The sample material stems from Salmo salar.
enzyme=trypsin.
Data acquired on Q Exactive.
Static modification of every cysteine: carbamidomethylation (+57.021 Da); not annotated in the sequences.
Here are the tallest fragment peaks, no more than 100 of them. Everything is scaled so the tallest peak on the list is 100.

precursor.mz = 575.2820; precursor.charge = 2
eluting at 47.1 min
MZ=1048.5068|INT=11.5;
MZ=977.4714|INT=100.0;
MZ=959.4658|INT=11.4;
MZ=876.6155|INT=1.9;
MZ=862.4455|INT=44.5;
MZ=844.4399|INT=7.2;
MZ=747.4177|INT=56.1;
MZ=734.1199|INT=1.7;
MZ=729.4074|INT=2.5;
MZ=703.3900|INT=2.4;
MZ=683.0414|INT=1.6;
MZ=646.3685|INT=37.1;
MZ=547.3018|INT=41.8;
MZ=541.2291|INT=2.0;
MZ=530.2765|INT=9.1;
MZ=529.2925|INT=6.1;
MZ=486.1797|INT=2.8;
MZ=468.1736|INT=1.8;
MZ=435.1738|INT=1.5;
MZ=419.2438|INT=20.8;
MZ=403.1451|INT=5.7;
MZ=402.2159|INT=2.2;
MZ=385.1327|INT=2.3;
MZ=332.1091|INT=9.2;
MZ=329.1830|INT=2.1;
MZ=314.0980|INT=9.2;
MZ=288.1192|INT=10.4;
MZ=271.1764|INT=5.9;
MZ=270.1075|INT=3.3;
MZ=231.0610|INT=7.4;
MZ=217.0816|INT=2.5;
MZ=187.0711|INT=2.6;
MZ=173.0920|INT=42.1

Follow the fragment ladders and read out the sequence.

A precursor at m/z 575.2820 with charge 2+ means a neutral mass of 1148.549 Da.

Beginning at water plus a proton (19.018), read the y ions from the C-terminus:
y ion 419.2438: +400.2260 = a gap that this step does not resolve
y ion 547.3018: +128.0580 = Q
y ion 646.3685: +99.0667 = V
y ion 747.4177: +101.0492 = T
y ion 862.4455: +115.0278 = D
y ion 977.4714: +115.0259 = D
y ion 1048.5068: +71.0354 = A
Last y -> MH+ (whole peptide): 101.05 = T

b series, read from the N-terminus, starting from a proton (1.007):
b2 173.0920: +172.0847 = possibly A + T (order not shown)
b3 288.1192: +115.0272 = D
b4 403.1451: +115.0259 = D

What the steps support is TADDTVQ[gap 400.2260]; they leave the rest open.

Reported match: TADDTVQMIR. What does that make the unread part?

MIR weighs 400.226, for the gap of 400.2260.
Calculated mass 1148.550 Da; observed 1148.549 Da.

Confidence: 0.99
Matched peaks: b2 at 173.0920; internal-AD at 187.0711; internal-DT at 217.0816; internal-DD at 231.0610; b3-18 at 270.1075; y2-17 at 271.1764; b3 at 288.1192; internal-DDT-18 at 314.0980; internal-TVQ at 329.1830; internal-DDT at 332.1091; b4-18 at 385.1327; y3-17 at 402.2159; b4 at 403.1451; y3 at 419.2438; b5-18 at 486.1797; y4-18 at 529.2925; y4-17 at 530.2765; y4 at 547.3018; y5 at 646.3685; y6-18 at 729.4074; y6 at 747.4177; y7-18 at 844.4399; y7 at 862.4455; y8-18 at 959.4658; y8 at 977.4714; y9 at 1048.5068